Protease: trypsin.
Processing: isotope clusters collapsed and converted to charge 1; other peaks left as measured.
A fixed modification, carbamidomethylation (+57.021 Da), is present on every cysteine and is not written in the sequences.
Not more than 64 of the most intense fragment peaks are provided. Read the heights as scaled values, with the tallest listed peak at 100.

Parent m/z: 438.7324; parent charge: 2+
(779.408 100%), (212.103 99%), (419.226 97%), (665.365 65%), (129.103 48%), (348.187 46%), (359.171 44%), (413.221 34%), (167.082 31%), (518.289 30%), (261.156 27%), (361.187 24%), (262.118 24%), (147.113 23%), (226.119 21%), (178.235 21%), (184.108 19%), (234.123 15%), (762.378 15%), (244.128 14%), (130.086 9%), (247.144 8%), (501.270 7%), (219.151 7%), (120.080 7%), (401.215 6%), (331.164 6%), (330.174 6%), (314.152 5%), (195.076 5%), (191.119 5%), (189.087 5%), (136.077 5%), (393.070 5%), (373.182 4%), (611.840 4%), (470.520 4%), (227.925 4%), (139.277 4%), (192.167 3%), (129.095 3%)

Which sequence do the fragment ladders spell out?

The precursor, m/z 438.7324 with charge state 2+, has neutral mass 875.450 Da.

y ladder, read from the C-terminal end, beginning with water plus a proton (19.018):
y1 147.113: +128.095 = K
y2 261.156: +114.043 = N
y3 348.187: +87.031 = S
y4 419.226: +71.039 = A
y5 518.289: +99.063 = V
y6 665.365: +147.076 = F
y7 779.408: +114.043 = N
From the final y ion to the whole peptide (MH+): 97.05 = P

b ions read from the N-terminal end; the starting point is a proton (1.007):
b2 212.103: +211.096 = a gap that may be N + P (this step gives no order)
b3 359.171: +147.068 = F

The matching sequence is PNFVASNK, which has a calculated mass of 875.450 Da.

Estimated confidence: 99%
Explained peaks: {"Imm-F": 120.080, "y1-H2O": 129.103, "y1-NH3": 130.086, "y1": 147.113, "a2": 184.108, "b2-NH3": 195.076, "b2": 212.103, "internal-FV-CO": 219.151, "internal-NF-CO": 234.123, "y2-NH3": 244.128, "internal-FV": 247.144, "y2": 261.156, "internal-NF": 262.118, "y3-H2O": 330.174, "y3-NH3": 331.164, "y3": 348.187, "b3": 359.171, "internal-NFV": 361.187, "y4-H2O": 401.215, "y4": 419.226, "y5-NH3": 501.270, "y5": 518.289, "y6": 665.365, "y7-NH3": 762.378, "y7": 779.408}